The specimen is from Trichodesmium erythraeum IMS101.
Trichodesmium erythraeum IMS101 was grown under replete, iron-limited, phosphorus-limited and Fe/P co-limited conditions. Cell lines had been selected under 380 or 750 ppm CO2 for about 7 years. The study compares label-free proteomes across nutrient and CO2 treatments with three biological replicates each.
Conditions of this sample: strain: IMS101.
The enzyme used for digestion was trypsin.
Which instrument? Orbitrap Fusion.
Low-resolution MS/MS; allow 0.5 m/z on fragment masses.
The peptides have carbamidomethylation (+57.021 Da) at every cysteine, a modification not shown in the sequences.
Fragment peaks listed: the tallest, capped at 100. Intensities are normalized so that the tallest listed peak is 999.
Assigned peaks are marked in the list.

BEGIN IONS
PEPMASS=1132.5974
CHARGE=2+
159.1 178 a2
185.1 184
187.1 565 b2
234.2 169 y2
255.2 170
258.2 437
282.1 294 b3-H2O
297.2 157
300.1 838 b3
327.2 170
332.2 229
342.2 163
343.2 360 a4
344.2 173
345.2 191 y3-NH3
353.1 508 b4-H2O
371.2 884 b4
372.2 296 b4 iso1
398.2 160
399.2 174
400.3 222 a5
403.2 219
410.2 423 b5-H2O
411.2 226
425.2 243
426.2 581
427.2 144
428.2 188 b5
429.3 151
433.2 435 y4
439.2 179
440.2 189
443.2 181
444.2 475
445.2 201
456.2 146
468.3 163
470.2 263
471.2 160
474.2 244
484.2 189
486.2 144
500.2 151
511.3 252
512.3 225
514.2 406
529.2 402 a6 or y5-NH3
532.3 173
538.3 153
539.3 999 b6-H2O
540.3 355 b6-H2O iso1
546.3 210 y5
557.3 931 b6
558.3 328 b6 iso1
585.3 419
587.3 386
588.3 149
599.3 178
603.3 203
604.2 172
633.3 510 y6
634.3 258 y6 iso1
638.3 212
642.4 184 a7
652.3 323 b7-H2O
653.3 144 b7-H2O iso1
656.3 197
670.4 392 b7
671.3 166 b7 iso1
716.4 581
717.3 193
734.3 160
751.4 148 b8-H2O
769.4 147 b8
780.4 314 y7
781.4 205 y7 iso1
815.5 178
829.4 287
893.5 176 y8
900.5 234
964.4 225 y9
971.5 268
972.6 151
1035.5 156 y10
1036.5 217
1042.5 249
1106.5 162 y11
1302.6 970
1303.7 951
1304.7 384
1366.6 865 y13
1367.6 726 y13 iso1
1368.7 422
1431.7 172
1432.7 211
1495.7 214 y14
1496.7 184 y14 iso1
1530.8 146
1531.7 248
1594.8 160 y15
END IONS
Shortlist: {"SVIAGEIVEPYAAALM(ox)SLAQSK": 0.99}
Formula: C100H166N24O33S; Calculated mass: 2263.1770 Da; Intensity explained: 48%; Bond coverage: 17 of 21; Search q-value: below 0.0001; Protein: ATP synthase subunit delta (atpH, Q112Z5); Position in protein: 2-23; Measured neutral mass: 2263.180 Da